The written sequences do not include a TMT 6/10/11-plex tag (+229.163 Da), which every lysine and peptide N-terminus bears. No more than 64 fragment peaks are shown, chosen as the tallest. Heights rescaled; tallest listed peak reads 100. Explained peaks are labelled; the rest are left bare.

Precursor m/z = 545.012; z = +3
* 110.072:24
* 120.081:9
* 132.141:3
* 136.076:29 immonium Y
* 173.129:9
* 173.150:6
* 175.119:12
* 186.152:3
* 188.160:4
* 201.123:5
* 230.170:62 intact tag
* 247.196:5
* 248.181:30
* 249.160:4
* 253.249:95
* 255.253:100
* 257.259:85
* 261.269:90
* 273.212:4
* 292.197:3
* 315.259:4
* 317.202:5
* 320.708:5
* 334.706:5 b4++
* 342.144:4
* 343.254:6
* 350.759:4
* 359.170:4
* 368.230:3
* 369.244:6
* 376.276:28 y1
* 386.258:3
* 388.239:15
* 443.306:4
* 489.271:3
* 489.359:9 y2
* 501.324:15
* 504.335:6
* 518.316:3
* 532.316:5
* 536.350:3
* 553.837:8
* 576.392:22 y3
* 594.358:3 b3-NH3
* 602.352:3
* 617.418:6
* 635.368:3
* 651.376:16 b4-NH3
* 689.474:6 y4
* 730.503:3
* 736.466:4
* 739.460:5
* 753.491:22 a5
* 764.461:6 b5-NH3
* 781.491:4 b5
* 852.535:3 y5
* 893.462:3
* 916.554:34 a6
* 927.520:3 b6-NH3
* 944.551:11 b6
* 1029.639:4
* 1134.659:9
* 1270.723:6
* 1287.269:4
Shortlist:
- RPQGLYISLK: 99%
Theoretical neutral mass: 1632.0129 Da
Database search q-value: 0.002
Measured neutral mass: 1632.014 Da
Stretches of unproven order: R1-G4

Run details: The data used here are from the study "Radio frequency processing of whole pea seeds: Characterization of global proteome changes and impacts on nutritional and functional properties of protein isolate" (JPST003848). Sampled organism(s): Lathyrus oleraceus subsp. oleraceus. Recorded for this sample: material: seed protein isolate. Protease used: trypsin. Spectra were acquired on Q Exactive.